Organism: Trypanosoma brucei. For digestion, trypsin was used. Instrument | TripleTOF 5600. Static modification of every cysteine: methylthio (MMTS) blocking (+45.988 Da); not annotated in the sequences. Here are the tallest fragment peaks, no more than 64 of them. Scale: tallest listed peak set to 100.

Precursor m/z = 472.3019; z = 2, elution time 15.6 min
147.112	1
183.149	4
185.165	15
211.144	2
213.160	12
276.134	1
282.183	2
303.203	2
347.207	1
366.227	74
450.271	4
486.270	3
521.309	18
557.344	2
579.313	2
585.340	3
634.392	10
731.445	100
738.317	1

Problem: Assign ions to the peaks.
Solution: 147.112 -> y1 +K, 303.203 -> y3 +GV, 450.271 -> y4 +F, 521.309 -> y5 +A, 634.392 -> y6 +I, 731.445 -> y7 +P, 366.227 -> y7 2+, 213.160 -> b2 +LV, 185.165 -> a2, 183.149 -> int. PI-CO, 211.144 -> int. PI, 276.134 -> int. AFG, 282.183 -> int. PIA, 486.270 -> int. PIAFG, 585.340 -> int. PIAFGV

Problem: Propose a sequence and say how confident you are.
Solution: LVPIAFGVK (confidence 0.99)

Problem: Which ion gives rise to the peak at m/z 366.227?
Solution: Assignment for m/z 366.227: y7 2+, i.e. the last 7 residues (PIAFGVK), charge 2+.

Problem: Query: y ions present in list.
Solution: y1, y3, y4, y5, y6 and y7.

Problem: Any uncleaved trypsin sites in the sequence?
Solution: The peptide contains none.